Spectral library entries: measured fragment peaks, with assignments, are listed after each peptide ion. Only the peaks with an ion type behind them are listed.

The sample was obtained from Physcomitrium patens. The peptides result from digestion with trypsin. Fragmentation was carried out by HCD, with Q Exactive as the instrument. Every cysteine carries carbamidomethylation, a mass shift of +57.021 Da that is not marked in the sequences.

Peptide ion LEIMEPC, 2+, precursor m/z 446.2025
  133.04 / 114 [immonium C(cam)]
  179.05 / 639 [y1]
  215.14 / 239 [a2]
  243.13 / 487 [b2]
  261.09 / 185 [int ME]
  276.10 / 999 [y2]
  356.22 / 216 [b3]
  374.17 / 109 [int EIM]
Probability: 0.95